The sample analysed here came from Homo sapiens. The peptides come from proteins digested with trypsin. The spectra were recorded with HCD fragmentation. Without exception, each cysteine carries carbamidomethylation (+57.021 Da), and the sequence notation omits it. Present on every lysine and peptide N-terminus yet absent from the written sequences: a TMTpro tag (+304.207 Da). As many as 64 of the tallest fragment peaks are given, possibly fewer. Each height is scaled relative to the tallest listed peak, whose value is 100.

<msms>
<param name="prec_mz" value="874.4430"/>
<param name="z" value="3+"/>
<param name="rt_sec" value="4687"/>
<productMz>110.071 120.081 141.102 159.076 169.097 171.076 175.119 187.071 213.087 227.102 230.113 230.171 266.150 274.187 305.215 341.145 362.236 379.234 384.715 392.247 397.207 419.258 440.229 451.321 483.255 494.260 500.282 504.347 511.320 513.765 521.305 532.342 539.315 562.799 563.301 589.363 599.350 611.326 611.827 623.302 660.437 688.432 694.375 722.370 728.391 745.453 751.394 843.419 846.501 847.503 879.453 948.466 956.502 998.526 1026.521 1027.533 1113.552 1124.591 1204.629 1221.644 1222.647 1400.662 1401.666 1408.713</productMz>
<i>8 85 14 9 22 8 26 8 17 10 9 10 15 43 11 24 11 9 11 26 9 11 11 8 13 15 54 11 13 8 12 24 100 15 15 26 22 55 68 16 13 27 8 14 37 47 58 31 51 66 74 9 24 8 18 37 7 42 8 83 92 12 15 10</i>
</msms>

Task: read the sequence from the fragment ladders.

Given a precursor m/z of 874.4430 and a charge of 3+, the neutral mass equals 2620.307 Da.

The y-ion series, read from the C-terminus, with a start of 19.018 (water plus a proton):
y1 175.119: +156.101 = R
y2 274.187: +99.068 = V
y4 500.282: +226.095 = a gap that could be E + P
y5 599.350: +99.068 = V
y6 728.391: +129.041 = E
y7 843.419: +115.028 = D
y8 956.502: +113.083 = L/I
y9 1027.533: +71.031 = A
y10 1124.591: +97.058 = P
y11 1221.644: +97.053 = P
What remains between the final y ion and the whole peptide (MH+)? 1399.67 = an unresolved gap

From the N-terminus, the b series, with one proton (1.007) as its origin:
b1 392.247: +391.240 = S with the terminal +304.21
b2 539.315: +147.068 = F
b4 751.394: +212.079 = a gap that could be D + P
b5 879.453: +128.059 = Q
b6 1026.521: +147.068 = F
b7 1113.552: +87.031 = S
b? 1400.662: +287.110 = a gap that could be T + W

Together the steps give SF<212.079>QFS<287.110>PPALDEV<226.095>VR, with each open stretch written as its mass. L = Leu or Ile.

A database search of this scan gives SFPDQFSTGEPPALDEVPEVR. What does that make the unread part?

The gap of 212.079 is PD, calculated 212.080.
The gap of 287.110 is TGE, calculated 287.112.
The gap of 226.095 is PE, calculated 226.095.
The whole peptide comes to 2620.298 Da, against 2620.307 measured.

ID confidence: 0.99
Fragment matches:
m/z 120.081: Imm-F
m/z 141.102: int. PA-28
m/z 159.076: int. TG
m/z 169.097: int. PA
m/z 175.119: y1
m/z 187.071: int. GE
m/z 213.087: int. PD
m/z 227.102: int. EP
m/z 266.150: int. PPA
m/z 274.187: y2
m/z 305.215: tag ion
m/z 341.145: int. PDQ
m/z 379.234: int. PPAL
m/z 392.247: b1
m/z 397.207: int. PALD
m/z 483.255: y4-17
m/z 494.260: int. PPALD
m/z 500.282: y4
m/z 511.320: a2
m/z 521.305: b2-18
m/z 539.315: b2
m/z 562.799: y10^2
m/z 563.301: y10^2 M+1
m/z 599.350: y5
m/z 611.326: y11^2
m/z 611.827: y11^2 M+1
m/z 623.302: int. PPALDE
m/z 728.391: y6
m/z 751.394: b4
m/z 843.419: y7
m/z 879.453: b5
m/z 956.502: y8
m/z 998.526: a6
m/z 1026.521: b6
m/z 1027.533: y9
m/z 1113.552: b7
m/z 1124.591: y10
m/z 1204.629: y11-17
m/z 1221.644: y11
m/z 1222.647: y11 M+1
m/z 1400.662: b10
m/z 1401.666: b10 M+1